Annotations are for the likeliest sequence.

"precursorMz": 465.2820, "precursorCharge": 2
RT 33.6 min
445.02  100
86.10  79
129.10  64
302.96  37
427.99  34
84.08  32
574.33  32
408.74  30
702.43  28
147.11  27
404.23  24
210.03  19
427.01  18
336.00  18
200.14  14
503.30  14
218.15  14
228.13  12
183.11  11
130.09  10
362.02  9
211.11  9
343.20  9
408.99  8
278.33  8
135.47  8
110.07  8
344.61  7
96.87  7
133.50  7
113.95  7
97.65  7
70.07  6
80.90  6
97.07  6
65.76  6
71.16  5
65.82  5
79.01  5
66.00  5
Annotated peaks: 86.10 imm(L/I), 129.10 y1-H2O, 84.08 imm(K-NH3), 574.33 y5, 408.74 y7²⁺, 702.43 y6, 147.11 y1, 404.23 y3, 200.14 a2, 503.30 y4, 218.15 y2, 228.13 b2, 130.09 y1-NH3, 211.11 b2-NH3, 343.20 y6-NH3²⁺
Interpretation: LNKAVWAK
Confidence: very strong
Next best: none close
Mods: none
Chemical formula: C44H72N12O10
Monoisotopic mass: 928.5494 Da
Intensity explained: 53%
Cleavages seen: 7 of 7
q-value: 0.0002
Order not shown by the fragments: none

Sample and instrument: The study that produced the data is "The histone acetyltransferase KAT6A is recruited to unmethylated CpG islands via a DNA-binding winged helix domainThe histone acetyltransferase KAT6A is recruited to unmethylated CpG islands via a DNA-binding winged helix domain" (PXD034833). The sample was sourced from Homo sapiens. Sample details: strain: HEK293; material: cells; extract: FLAG immunoprecipitation. The protease here was trypsin. Spectra were acquired by HCD fragmentation; the instrument was Q Exactive HF.